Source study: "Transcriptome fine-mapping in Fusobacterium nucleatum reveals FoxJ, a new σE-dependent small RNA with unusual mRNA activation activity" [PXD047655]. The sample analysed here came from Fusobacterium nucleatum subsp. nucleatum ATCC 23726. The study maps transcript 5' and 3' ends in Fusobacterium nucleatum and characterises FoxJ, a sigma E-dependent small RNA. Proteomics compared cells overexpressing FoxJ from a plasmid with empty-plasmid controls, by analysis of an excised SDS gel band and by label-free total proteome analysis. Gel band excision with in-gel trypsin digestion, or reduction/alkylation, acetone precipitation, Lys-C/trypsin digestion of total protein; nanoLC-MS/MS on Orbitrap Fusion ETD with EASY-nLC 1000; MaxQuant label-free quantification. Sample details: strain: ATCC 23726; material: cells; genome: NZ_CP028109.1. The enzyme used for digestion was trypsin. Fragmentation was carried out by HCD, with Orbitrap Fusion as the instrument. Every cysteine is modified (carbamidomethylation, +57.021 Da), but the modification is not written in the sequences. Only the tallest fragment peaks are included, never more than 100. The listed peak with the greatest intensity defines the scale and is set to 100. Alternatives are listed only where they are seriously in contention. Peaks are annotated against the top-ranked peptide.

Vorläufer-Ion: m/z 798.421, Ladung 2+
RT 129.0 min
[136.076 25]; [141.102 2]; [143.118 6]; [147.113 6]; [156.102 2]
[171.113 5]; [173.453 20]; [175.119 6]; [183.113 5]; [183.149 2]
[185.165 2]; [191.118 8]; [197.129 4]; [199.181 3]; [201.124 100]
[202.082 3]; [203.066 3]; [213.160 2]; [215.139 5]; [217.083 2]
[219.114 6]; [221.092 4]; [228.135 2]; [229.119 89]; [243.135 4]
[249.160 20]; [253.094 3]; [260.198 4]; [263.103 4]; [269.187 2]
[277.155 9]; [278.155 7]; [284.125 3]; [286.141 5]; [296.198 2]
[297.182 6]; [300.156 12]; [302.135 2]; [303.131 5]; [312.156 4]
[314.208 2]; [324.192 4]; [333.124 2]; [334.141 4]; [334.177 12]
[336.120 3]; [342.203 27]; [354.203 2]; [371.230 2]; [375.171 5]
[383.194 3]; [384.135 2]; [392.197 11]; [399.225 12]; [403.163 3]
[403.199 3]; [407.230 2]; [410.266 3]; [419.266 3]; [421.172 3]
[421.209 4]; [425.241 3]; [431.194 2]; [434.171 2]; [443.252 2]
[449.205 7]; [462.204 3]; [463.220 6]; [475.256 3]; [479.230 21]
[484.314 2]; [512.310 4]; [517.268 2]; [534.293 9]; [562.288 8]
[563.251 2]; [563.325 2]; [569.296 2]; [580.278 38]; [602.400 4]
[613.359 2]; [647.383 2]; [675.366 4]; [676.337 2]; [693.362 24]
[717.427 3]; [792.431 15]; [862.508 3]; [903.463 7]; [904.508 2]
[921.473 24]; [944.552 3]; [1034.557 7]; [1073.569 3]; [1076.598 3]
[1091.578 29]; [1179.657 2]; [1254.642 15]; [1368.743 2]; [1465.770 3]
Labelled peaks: 147.11 = y1 +K | 278.16 = y2 +M | 392.20 = y3 +N | 479.23 = y4 +S | 580.28 = y5 +T | 693.36 = y6 +I | 792.43 = y7 +V | 921.47 = y8 +E | 1034.56 = y9 +I | 1091.58 = y10 +G | 1254.64 = y11 +Y | 229.12 = b2 +DI | 342.20 = b3 +L | 562.29 = b5 +YG | 675.37 = b6 +I | 375.17 = y3-NH3 | 462.20 = y4-NH3 | 563.25 = y5-NH3 | 676.34 = y6-NH3 | 903.46 = y8-H2O | 1073.57 = y10-H2O | 324.19 = b3-H2O | 201.12 = a2 | 314.21 = a3 | 534.29 = a5 | 647.38 = a6 | 143.12 = int(GI-CO) | 171.11 = int(GI) | 185.17 = int(VI-CO) | 197.13 = int(IT-H2O) | 202.08 = int(SN) | 213.16 = int(VI) | 215.14 = int(IT) | 221.09 = int(YG) | 243.14 = int(IE) | 249.16 = int(LY-CO) | 277.16 = int(LY) | 300.16 = int(GIE) | 303.13 = int(TSN) | 333.12 = int(SNM) | 334.18 = int(LYG) | 399.23 = int(GIEV) | 434.17 = int(TSNM) | 443.25 = int(EVIT) | 463.22 = int(YGIE) | 136.08 = imm(Y)
Peptide call: DILYGIEVITSNMK (near certain, 99%)
PTMs: none
Chemical formula: C71H118N16O23S
Calculated mass: 1594.8276 Da
Matched intensity: 76%
Bonds covered: 12 of 13
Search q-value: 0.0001
Precursor neutral mass: 1594.827 Da